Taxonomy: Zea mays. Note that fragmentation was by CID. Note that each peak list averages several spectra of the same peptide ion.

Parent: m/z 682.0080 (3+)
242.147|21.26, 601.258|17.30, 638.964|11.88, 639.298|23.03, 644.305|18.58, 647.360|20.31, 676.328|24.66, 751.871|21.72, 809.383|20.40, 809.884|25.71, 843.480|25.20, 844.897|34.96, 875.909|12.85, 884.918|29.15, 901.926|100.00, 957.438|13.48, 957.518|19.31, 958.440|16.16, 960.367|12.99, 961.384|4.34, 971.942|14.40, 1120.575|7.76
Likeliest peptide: LQNADGSTHYNPVGSVVASK (confidence 90%)
Formula: C87H138N26O31
Backbone bonds with an ion: 9 of 19
Stretches of unproven order: G6-H9, P12-V13, G14-K20
Annotated peaks: 647.36 -> y_7, 843.48 -> y_9, 957.52 -> y_10, 1120.58 -> y_11, 751.87 -> y_15++, 809.38 -> y_16++, 844.90 -> y_17++, 901.93 -> y_18++, 644.31 -> y_19+++, 242.15 -> b_2, 601.26 -> b_11++, 957.44 -> y_19-NH3++, 676.33 -> precursor-NH3+++, 809.88 -> y_16++ iso1